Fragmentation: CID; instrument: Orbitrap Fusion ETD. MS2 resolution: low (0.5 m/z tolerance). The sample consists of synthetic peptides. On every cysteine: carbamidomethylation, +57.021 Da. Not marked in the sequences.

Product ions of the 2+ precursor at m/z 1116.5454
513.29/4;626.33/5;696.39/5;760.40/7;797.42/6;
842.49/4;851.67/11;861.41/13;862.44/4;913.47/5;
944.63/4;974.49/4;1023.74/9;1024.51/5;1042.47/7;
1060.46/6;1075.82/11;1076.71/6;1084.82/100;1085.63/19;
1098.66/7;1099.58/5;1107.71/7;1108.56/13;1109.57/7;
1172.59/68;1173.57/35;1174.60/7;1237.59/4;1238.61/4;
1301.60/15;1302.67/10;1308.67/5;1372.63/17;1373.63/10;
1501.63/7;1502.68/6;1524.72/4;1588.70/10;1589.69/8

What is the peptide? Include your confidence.
SVSAADLSEAEPTLTHM(+15.99)SITR
Certainty: very strong, 99%

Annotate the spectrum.
b6-H2O+ at 513.29 | b7-H2O+ at 626.33 | y6+ at 760.40 | y15++ at 851.67 | y7+ at 861.41 | y7+ 13C at 862.44 | b10-H2O+ at 913.47 | y17++ at 944.63 | y8+ at 974.49 | y19++ at 1023.74 | b11-H2O+ at 1042.47 | b11+ at 1060.46 | prec-H2O++ at 1107.71 | y10+ at 1172.59 | y10+ 13C at 1173.57 | y11+ at 1301.60 | y11+ 13C at 1302.67 | y12+ at 1372.63 | y12+ 13C at 1373.63 | y13+ at 1501.63 | y13+ 13C at 1502.68 | y14+ at 1588.70 | y14+ 13C at 1589.69

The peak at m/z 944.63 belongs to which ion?
The identity of the m/z 944.63 peak is y17++: the last 17 residues (ADLSEAEPTLTHMSITR), charge 2+.

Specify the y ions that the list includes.
y6, y7, y8, y10, y11, y12, y13, y14, y15, y17 and y19.

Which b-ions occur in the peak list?
b11.